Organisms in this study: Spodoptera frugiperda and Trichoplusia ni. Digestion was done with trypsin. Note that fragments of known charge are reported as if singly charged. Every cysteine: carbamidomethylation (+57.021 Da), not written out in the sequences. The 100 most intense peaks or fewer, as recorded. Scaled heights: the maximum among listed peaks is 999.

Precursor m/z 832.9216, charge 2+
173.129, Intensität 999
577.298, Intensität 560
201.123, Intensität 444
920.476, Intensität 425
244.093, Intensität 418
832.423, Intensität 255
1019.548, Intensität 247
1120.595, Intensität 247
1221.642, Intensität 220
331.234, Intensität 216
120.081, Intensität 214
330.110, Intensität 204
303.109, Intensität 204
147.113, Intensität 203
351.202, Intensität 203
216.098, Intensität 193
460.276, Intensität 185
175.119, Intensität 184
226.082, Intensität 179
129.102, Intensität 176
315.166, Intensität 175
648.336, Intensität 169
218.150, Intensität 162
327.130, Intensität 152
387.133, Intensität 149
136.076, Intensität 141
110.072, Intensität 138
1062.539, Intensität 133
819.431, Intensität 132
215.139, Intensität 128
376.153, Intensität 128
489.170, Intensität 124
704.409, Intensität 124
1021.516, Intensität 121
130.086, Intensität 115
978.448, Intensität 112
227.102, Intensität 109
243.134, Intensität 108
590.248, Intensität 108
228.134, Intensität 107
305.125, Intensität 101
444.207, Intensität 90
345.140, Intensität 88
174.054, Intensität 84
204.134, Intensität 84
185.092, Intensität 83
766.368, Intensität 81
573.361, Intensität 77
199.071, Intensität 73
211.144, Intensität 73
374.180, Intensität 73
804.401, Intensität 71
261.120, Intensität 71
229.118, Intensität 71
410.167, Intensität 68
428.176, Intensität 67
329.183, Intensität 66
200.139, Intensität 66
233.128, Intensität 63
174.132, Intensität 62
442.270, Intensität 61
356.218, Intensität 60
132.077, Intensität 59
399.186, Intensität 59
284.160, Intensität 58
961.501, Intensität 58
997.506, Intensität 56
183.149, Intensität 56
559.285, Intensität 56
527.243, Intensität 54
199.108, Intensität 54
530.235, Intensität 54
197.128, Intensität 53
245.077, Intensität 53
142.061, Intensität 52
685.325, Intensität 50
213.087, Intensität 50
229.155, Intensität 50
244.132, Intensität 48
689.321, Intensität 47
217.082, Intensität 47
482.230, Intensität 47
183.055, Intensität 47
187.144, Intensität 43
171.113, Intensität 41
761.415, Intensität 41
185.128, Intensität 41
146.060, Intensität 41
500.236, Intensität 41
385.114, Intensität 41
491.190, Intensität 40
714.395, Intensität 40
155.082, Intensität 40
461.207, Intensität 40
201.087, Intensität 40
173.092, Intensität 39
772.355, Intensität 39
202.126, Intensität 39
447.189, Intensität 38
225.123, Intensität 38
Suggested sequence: SINETTVTDMLELAK
Confidence: confident, 99%
Share of listed intensity explained: 41%
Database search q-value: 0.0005
Source protein: 26S proteasome non-ATPase regulatory subunit 14 (LOC118281829, A0A2H1VXS1)
Protein positions: 240-254
Organism: Spodoptera frugiperda
Observed mass: 1663.829 Da
Specificity: one end was not made by the enzyme
Marked peaks: 129.102 = y1-H2O, 130.086 = y1-NH3, 147.113 = y1, 173.129 = a2, 174.132 = a2 iso1, 200.139 = y2-H2O, 201.123 = b2, 202.126 = b2 iso1, 218.150 = y2, 315.166 = b3, 327.130 = internal NET-H2O, 331.234 = y3, 345.140 = internal NET, 356.218 = internal LEL, 442.270 = y4-H2O, 444.207 = b4, 447.189 = internal VTDM, 460.276 = y4, 461.207 = internal TDML, 527.243 = b5-H2O, 573.361 = y5, 704.409 = y6, 819.431 = y7, 920.476 = y8, 1019.548 = y9, 1120.595 = y10, 1221.642 = y11